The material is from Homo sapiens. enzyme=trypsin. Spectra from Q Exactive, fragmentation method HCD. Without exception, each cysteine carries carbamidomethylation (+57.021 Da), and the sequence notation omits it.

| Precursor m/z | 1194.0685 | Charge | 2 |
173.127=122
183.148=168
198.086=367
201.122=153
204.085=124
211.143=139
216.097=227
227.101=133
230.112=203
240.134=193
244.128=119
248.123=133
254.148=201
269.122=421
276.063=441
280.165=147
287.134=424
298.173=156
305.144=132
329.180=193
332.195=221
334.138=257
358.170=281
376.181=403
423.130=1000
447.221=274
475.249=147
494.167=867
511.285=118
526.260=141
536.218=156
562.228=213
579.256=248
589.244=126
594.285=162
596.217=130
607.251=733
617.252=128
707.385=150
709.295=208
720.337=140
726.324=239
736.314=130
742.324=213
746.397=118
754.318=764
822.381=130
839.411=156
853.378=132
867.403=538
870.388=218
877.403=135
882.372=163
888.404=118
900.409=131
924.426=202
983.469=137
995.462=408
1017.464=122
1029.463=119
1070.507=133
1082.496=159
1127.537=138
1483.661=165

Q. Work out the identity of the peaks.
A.
mz,ion
173.127,int. TV-CO
198.086,int. GAS-H2O
201.122,int. TV
216.097,int. GAS
230.112,y3-H2O
248.123,y3
276.063,b2
287.134,y4-H2O
305.144,y4
329.180,int. LGAS
332.195,int. FAL
334.138,int. DFA
358.170,y5-H2O
376.181,y5
423.130,b3
447.221,int. DFAL
475.249,y6
494.167,b4
579.256,a5
589.244,b5-H2O
607.251,b5
726.324,a6
736.314,b6-H2O
746.397,y9
754.318,b6
839.411,a7
867.403,b7
924.426,b8
995.462,b9
1082.496,b10

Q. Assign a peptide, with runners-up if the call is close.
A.
- CDFALFLGASSENAGTLGTVAGSAA [99%]

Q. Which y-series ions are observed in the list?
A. y3, y4, y5, y6 and y9.

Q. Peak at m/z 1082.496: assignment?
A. The identity of the m/z 1082.496 peak is b10: the first 10 residues (CDFALFLGAS), charge 1+.

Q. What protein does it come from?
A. Multifunctional protein CAD (CAD, P27708), residues 1529 to 1553.

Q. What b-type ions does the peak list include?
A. b2, b3, b4, b5, b6, b7, b8, b9 and b10.